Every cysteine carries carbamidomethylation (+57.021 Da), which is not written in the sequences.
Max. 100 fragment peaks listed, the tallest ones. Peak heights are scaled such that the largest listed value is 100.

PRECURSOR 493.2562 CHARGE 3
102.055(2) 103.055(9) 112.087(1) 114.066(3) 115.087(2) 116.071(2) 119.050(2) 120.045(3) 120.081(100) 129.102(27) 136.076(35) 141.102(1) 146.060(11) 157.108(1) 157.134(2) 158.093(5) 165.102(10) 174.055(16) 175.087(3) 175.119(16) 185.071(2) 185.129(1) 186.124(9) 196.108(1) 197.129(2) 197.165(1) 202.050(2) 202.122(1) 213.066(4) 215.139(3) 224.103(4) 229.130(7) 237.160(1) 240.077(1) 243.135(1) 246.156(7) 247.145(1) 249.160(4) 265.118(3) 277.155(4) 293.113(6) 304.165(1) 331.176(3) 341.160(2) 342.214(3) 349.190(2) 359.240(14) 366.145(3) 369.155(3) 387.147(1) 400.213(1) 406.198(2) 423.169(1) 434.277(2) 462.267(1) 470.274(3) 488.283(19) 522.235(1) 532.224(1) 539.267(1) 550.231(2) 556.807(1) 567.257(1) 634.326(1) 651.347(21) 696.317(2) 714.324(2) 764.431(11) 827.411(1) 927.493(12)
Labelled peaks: 102.055 is E immonium; 112.087 is R-NH3 immonium; 120.081 is F immonium; 136.076 is Y immonium; 157.108 is y1-H2O; 157.134 is internal IA-CO; 158.093 is y1-NH3; 175.119 is y1; 185.129 is internal IA; 186.124 is internal GK; 215.139 is internal EI-CO; 229.130 is y2-NH3; 243.135 is internal EI; 246.156 is y2; 249.160 is internal YL-CO; 265.118 is internal YE-CO; 277.155 is internal YL; 293.113 is internal YE; 342.214 is y3-NH3; 349.190 is internal GKY; 359.240 is y3; 366.145 is b2; 406.198 is internal LYE; 423.169 is b3; 470.274 is y4-H2O; 488.283 is y4; 556.807 is y9++; 567.257 is internal W(diox)GKY; 634.326 is y5-NH3; 651.347 is y5; 696.317 is b5-H2O; 714.324 is b5; 764.431 is y6; 827.411 is b6; 927.493 is y7
Ranking:
#1 FW(diox)GKYLYEIAR, probability 0.90
Chemical formula: C72H100N16O18 | Theoretical neutral mass: 1476.7402 Da | Error: +4.5 ppm | Intensity explained: 71% | Backbone bonds with an ion: 9 of 10 | Protein's organism: Bos taurus

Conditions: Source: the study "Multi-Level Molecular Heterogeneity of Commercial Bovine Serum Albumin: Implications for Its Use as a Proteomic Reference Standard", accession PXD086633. Sample: Bos taurus. The study characterises molecular heterogeneity of commercial bovine serum albumin preparations used as proteomic reference standards, including co-purified plasma and milk proteins, genetic variants, non-enzymatic modifications and non-specific proteolysis. Preparations from several commercial suppliers were digested and analysed by nanoflow LC-MS/MS, one run per supplier. Protease for the digest: trypsin. Spectra were recorded on Q Exactive using HCD fragmentation.